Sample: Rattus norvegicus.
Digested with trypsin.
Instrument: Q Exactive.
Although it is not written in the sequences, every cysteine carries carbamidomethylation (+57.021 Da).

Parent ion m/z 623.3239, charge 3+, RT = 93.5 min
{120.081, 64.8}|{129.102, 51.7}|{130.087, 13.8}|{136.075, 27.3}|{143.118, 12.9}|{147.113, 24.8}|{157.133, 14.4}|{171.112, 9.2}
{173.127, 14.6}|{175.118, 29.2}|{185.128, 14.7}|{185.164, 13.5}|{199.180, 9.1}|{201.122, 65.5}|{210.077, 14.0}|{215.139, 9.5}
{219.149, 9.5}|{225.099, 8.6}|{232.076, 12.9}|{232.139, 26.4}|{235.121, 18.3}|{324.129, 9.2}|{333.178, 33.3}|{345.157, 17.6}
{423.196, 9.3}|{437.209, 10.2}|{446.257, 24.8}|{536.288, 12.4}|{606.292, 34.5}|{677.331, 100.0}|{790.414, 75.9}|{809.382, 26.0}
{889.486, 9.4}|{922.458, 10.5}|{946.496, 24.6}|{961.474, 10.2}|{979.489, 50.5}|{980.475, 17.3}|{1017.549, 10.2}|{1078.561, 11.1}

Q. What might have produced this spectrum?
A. VN(+0.98)HALSEGLGVIACIGEK (prob. 95%)

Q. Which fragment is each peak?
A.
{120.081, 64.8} none|{129.102, 51.7} y(1)-H2O|{130.087, 13.8} y(1)-NH3|{136.075, 27.3} none|{143.118, 12.9} internal GL-CO|{147.113, 24.8} y(1)|{157.133, 14.4} internal AL-CO|{171.112, 9.2} internal GL
{173.127, 14.6} internal LS-CO|{175.118, 29.2} none|{185.128, 14.7} internal AL|{185.164, 13.5} none|{199.180, 9.1} none|{201.122, 65.5} internal LS|{210.077, 14.0} none|{215.139, 9.5} none
{219.149, 9.5} none|{225.099, 8.6} none|{232.076, 12.9} internal AC|{232.139, 26.4} none|{235.121, 18.3} none|{324.129, 9.2} internal N(+0.98)HA|{333.178, 33.3} y(3)|{345.157, 17.6} internal IAC
{423.196, 9.3} b(4)|{437.209, 10.2} none|{446.257, 24.8} y(4)|{536.288, 12.4} b(5)|{606.292, 34.5} y(5)|{677.331, 100.0} y(6)|{790.414, 75.9} y(7)|{809.382, 26.0} b(8)
{889.486, 9.4} y(8)|{922.458, 10.5} b(9)|{946.496, 24.6} y(9)|{961.474, 10.2} b(10)-H2O|{979.489, 50.5} b(10)|{980.475, 17.3} none|{1017.549, 10.2} none|{1078.561, 11.1} b(11)

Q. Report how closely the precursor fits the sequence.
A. With a calculated m/z of 623.3243, the error comes to -0.6 ppm.

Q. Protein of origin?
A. Triosephosphate isomerase (Tpi1, P48500), residues 114 to 131; the same sequence is also encoded elsewhere (other genes: 3).

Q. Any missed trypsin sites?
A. No missed cleavages.